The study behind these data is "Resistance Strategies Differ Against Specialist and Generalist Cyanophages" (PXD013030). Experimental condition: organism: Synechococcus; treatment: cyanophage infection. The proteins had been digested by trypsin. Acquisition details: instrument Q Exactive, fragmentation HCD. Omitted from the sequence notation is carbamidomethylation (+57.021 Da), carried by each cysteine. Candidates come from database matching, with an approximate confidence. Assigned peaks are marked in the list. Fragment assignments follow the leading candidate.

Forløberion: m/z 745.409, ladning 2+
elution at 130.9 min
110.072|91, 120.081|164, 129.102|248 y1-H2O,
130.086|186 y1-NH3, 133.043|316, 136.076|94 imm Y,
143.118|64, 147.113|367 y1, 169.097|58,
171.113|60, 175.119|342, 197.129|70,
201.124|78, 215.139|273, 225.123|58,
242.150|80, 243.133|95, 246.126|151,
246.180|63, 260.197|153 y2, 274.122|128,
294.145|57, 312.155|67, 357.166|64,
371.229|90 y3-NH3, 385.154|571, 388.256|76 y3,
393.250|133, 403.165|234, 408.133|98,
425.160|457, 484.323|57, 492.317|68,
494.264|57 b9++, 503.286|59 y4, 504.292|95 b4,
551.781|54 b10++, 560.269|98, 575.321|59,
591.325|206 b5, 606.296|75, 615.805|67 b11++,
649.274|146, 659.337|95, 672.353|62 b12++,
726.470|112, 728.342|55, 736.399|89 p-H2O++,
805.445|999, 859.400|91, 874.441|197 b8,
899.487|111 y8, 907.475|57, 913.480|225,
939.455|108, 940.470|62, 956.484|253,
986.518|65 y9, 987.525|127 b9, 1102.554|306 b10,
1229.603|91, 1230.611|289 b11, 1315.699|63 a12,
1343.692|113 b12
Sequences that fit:
1) ARYLSPGELDQIK (confidence 99%)
Elemental formula: C66H108N18O21
Share of listed intensity explained: 33%
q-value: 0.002
Neutral mass: 1488.803 Da
Order not fixed by the main ion series: A1-L4, P6-E8